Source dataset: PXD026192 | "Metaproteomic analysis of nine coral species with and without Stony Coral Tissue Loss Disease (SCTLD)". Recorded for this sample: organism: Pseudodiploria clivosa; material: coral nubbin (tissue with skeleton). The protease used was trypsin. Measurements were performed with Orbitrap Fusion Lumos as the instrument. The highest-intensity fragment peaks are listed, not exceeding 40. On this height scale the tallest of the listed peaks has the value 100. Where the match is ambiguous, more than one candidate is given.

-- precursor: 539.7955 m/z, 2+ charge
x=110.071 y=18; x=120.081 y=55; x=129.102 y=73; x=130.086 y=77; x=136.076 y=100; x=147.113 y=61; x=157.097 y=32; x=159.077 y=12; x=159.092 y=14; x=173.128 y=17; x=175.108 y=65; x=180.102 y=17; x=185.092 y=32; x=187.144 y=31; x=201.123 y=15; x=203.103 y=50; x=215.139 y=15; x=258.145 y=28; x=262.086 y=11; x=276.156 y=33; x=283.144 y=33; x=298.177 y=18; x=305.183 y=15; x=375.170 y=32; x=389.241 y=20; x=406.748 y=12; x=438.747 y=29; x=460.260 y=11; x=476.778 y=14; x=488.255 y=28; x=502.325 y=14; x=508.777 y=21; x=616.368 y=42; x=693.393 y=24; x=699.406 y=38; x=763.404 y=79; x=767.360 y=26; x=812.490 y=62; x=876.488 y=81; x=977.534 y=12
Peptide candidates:
- TTLM[Oxidation]NLIEK - 99%
Mods: oxidation on M4
Formula: C46H83N11O16S
Explained intensity: 69%
Order not fixed by the main ion series: none
Fragment assignments:
876.488 y7
763.404 y6
130.086 y1-NH3
129.102 y1-H2O
175.108 a2
812.490 y7-CH4SO
147.113 y1
203.103 b2
616.368 y5
699.406 y6-CH4SO
276.156 y2
375.170 int LM[Oxidation]N
185.092 b2-H2O
187.144 int TL-CO
438.747 y7++
258.145 y2-H2O
488.255 int LM[Oxidation]NL
389.241 y3
298.177 b3-H2O
215.139 int TL
502.325 y4
406.748 y7-CH4SO++
977.534 y8
262.086 int M[Oxidation]N